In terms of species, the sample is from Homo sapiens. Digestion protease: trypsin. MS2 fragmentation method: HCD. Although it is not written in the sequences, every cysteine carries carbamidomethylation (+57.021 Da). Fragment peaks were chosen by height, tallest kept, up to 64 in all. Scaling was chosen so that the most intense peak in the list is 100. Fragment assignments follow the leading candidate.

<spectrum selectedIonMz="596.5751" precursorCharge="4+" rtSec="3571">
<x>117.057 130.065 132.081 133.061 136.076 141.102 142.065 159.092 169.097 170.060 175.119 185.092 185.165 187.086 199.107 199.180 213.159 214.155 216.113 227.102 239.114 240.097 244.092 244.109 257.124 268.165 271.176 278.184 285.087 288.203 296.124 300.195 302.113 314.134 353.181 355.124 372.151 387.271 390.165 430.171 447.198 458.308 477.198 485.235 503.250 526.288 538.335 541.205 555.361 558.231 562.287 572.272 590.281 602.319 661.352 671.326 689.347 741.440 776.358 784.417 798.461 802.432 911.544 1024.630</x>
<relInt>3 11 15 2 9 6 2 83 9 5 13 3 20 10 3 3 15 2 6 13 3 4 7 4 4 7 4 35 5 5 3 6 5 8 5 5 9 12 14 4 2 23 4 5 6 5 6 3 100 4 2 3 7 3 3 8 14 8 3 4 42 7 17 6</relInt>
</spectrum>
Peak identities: y5 = 555.361; imm W = 159.092; y7 = 798.461; y5++ = 278.184; y4 = 458.308; a2 = 185.165; y8 = 911.544; b2 = 213.159; int(PEY) = 390.165; b6 = 689.347; y1 = 175.119; int(PE) = 227.102; y3 = 387.271; imm Y = 136.076; int(DQQ) = 372.151; int(PA) = 169.097; y6 = 741.440; int(SPE) = 314.134; int(PAV) = 268.165; b7 = 802.432; int(DQ) = 244.092; int(GW-CO) = 216.113; int(PEYL) = 503.250; int(PA-CO) = 141.102; y9 = 1024.630; y5-NH3 = 538.335; b3 = 300.195; int(WD) = 302.113; y2 = 288.203; b5 = 526.288; int(DQQL) = 485.235; b7-H2O = 784.417; int(WDQ) = 430.171; int(SPEY) = 477.198; int(QQ) = 257.124; y2-NH3 = 271.176; int(GW) = 244.109; int(WDQQ) = 558.231; int(PE-CO) = 199.107; int(SP) = 185.092; int(SPE-H2O) = 296.124; a6 = 661.352
Peptide: VLSPEYLWDQQLLGWPAVLR
Probability: 0.99
Formula: C114H171N27O29
Theoretical neutral mass: 2382.2736 Da
Precursor error: -1.0 ppm
Matched intensity: 84%
Bonds covered: 14 of 19
Organism: Homo sapiens
Stretches of unproven order: V1-L2, P4-E5, W8-Q11